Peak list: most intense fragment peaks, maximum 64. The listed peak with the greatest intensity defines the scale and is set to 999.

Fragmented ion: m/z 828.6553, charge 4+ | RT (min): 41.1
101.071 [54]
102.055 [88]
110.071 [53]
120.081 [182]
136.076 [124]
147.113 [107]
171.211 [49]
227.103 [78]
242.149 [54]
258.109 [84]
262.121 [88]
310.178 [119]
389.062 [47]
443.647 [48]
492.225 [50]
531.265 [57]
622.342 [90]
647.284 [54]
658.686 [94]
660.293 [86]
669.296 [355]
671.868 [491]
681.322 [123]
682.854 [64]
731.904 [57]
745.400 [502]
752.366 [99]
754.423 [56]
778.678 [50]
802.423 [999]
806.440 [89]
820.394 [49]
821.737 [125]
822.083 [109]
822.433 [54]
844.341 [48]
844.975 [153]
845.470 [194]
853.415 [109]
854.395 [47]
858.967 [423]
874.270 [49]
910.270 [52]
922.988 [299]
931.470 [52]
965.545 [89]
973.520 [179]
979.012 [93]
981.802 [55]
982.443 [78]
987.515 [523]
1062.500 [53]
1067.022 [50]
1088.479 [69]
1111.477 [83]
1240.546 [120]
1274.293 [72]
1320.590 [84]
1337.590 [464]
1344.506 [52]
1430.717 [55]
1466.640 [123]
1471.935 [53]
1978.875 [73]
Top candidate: MARRLLGADSATVFNIQEPEEETANQEYK isolated at M+1 (probable, 90%)
Formula: C141H224N40O50S
Share of listed intensity explained: 72%
Bond coverage: 15 of 28
From protein: Palladin (PALLD, Q8WX93)
Organism: Homo sapiens
Ion assignments: b15^2+ 802.423 | b18^2+ 987.515 | b14^2+ 745.400 | b13^2+ 671.868 | y11 1337.590 | b16^2+ 858.967 | y11^2+ 669.296 | b17^2+ 922.988 | Imm-F 120.081 | Imm-Y 136.076 | y12 1466.640 | y5 681.322 | y10 1240.546 | y2 310.178 | y7 853.415 | y1 147.113 | y6 752.366 | b18^3+ 658.686 | b18-NH3^2+ 979.012 | b12^2+ 622.342 | FN internal 262.121 | Imm-E 102.055 | y11-H2O^2+ 660.293 | QE internal 258.109 | y9 1111.477 | EP internal 227.103 | y8 982.443 | IQ internal 242.149 | Imm-Q 101.071 | y14^2+ 854.395

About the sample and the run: The sample is from Homo sapiens. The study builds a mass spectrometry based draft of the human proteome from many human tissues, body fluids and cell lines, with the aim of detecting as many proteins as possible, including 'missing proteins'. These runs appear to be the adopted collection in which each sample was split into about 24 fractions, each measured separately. The peptides come from proteins digested with trypsin. MS2 fragmentation method: HCD.